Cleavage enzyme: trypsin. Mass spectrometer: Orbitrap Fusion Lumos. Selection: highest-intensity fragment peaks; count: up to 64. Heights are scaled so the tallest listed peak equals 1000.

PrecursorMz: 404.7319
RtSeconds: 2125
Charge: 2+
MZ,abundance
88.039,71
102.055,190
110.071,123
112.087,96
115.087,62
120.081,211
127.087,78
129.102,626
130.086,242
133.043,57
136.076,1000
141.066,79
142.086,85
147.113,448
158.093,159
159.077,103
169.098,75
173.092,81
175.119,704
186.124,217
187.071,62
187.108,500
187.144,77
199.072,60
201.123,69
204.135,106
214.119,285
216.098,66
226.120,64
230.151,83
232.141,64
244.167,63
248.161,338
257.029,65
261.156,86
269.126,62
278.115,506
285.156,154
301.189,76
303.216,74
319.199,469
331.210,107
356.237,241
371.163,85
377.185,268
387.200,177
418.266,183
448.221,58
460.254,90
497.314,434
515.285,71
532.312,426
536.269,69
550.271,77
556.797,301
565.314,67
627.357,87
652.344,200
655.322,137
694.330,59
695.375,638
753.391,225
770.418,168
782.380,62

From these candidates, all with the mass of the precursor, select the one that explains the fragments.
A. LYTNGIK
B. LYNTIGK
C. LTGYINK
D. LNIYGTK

B; LYNTIGK.

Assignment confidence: confident
Marked peaks: 129.102 y(1)-H2O; 130.086 y(1)-NH3; 136.076 imm Y; 147.113 y(1); 186.124 y(2)-H2O; 187.108 y(2)-NH3; 201.123 y(4)-NH3^2+; 204.135 y(2); 418.266 y(4); 515.285 y(5)-NH3; 532.312 y(5); 695.375 y(6)